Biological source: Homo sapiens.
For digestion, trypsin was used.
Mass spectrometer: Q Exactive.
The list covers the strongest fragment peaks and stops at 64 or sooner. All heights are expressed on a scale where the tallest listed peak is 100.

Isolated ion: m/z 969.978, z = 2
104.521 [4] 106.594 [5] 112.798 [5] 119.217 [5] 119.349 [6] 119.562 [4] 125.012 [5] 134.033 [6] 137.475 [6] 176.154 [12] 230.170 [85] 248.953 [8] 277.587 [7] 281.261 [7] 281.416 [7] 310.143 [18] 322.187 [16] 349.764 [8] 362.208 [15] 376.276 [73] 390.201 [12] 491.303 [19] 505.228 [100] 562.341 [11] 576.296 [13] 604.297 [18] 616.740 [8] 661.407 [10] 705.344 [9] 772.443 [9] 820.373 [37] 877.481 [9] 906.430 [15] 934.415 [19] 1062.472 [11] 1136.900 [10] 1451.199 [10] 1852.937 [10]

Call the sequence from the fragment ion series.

Given a precursor m/z of 969.978 and a charge of 2+, the neutral mass equals 1937.941 Da.

y fragments, read from the C-terminus, starting with one water and one proton (19.018):
y1 376.276: +357.258 = K(+229.16)
y2 491.303: +115.027 = D
y3 562.341: +71.038 = A
y4 661.407: +99.066 = V
y6 877.481: +216.074 = a gap that could be D + T, or E + S
Spacing between the final y ion and MH+: 1061.47 = a gap that this step does not resolve

The b series goes from the N-terminus, and its starting value is a proton (1.007):
b1 390.201: +389.194 = C(+57.02) with the terminal +229.16
b2 505.228: +115.027 = D
b3 604.297: +99.069 = V
b4 705.344: +101.047 = T
b5 820.373: +115.029 = D
b6 934.415: +114.042 = N
b7 1062.472: +128.057 = Q

Putting the steps together: [TMT6plex]-C[Carbamidomethyl]DVTDNQ[gap 216.074]VADK[TMT6plex]. This is not a full sequence.

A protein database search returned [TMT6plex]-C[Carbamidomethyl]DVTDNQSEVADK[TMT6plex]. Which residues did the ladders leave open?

Gap 216.074 -> SE (216.075)
The peptide's calculated mass is 1937.941 Da.

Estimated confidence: 0.99
Ion assignments: 230.170 is cleaved tag; 362.208 is a1; 376.276 is y1; 390.201 is b1; 491.303 is y2; 505.228 is b2; 562.341 is y3; 576.296 is a3; 604.297 is b3; 661.407 is y4; 705.344 is b4; 772.443 is y5-H2O; 820.373 is b5; 877.481 is y6; 934.415 is b6; 1062.472 is b7